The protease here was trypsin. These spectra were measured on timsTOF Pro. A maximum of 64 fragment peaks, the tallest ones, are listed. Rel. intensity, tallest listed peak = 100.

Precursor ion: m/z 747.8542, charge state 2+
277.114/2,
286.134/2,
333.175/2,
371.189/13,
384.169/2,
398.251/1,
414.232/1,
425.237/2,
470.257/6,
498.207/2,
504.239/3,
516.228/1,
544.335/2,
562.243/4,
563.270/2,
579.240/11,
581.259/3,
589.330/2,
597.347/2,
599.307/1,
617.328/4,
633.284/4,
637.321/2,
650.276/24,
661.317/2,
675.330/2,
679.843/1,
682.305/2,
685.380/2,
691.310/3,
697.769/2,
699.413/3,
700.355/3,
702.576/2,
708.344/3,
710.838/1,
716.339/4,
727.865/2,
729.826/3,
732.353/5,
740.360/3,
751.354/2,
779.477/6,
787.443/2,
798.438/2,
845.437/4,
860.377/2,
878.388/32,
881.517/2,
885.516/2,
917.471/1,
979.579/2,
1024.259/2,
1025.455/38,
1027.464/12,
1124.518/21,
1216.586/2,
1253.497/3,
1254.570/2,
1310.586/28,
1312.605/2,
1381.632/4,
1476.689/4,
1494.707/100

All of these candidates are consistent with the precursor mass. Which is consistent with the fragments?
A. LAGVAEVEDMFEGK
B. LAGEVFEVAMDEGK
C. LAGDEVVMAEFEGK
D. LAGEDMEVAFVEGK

Answer: B

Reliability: 0.99
Fragment assignments:
333.175  y3+
371.189  b4+
470.257  b5+
579.240  y5+
589.330  a6+
599.307  b6-H2O+
617.328  b6+
650.276  y6+
682.305  y13-H2O++
691.310  y13++
845.437  b8+
860.377  y8-H2O+
878.388  y8+
1025.455  y9+
1124.518  y10+
1310.586  y12+
1381.632  y13+
1494.707  parent+